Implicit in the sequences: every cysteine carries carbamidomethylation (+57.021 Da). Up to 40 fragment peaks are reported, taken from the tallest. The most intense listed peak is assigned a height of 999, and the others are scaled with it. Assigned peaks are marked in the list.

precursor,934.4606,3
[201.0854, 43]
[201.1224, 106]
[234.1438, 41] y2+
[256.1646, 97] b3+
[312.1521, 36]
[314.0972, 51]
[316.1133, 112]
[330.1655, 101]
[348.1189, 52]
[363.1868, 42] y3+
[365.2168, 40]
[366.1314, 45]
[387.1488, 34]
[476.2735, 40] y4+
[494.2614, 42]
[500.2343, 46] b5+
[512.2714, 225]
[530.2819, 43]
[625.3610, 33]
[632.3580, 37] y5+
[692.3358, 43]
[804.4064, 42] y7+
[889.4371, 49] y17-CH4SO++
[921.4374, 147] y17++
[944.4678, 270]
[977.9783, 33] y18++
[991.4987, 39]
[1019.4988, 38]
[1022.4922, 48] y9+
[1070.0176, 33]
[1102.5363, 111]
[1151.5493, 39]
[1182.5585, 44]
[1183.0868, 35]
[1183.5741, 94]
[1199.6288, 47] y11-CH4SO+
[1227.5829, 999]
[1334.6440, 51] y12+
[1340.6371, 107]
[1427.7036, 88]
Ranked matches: {"LAAEDVTFIGPDTHAIQAM(+15.99)GDK(+27.99)IESK": "40%"}

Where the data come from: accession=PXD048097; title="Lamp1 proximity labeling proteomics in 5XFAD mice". In terms of species, the sample is from Mus musculus. Enzymatic digestion was performed using trypsin. Instrument: Q Exactive, HCD.